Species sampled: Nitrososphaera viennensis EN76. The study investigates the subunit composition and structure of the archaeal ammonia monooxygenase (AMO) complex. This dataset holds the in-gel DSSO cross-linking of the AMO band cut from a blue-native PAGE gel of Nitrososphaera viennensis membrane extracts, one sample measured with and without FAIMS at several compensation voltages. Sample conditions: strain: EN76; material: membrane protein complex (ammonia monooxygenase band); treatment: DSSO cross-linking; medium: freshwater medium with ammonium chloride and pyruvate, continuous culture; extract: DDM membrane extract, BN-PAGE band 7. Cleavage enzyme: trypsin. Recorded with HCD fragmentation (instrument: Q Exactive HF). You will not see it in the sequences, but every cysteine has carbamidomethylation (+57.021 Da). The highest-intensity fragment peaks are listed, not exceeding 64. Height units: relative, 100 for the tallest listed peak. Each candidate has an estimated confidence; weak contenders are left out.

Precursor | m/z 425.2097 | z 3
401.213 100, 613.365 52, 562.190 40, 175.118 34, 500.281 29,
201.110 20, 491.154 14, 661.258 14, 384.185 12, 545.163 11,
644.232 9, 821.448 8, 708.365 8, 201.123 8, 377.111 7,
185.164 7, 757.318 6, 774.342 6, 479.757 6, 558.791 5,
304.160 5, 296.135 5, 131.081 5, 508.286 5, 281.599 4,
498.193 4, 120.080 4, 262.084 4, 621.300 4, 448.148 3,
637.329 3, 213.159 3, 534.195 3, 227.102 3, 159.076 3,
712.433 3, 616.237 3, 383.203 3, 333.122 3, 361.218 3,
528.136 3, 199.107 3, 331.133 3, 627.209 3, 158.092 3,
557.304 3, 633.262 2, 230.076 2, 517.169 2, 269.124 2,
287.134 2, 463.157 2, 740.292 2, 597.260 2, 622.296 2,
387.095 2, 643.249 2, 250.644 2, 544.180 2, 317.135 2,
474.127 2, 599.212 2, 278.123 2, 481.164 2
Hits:
1. NDM[Oxidation]NAVLVPER: 0.99
Elemental formula: C52H88N16O19S
Precursor error: -4.7 ppm
Bonds covered: 9 of 10
Species: Nitrososphaera viennensis
Neutral mass: 1272.607 Da
Matched peaks:
  401.213 y3
  613.365 y5
  562.190 b5
  175.118 y1
  500.281 y4
  201.110 y3++
  491.154 b4
  661.258 b6
  384.185 y3-NH3
  545.163 b5-NH3
  644.232 b6-NH3
  377.111 b3
  185.164 int VL-CO
  757.318 b7-NH3
  774.342 b7
  304.160 y2
  498.193 b5-CH4SO
  262.084 int M[Oxidation]N
  448.148 int DM[Oxidation]NA
  213.159 int VL
  534.195 a5
  227.102 int PE
  712.433 y6
  383.203 y3-H2O
  333.122 int M[Oxidation]NA
  199.107 int PE-CO
  158.092 y1-NH3
  633.262 a6
  230.076 b2
  287.134 y2-NH3
  463.157 a4
  597.260 b6-CH4SO
  643.249 b6-H2O
  250.644 y4++
  544.180 b5-H2O
  474.127 b4-NH3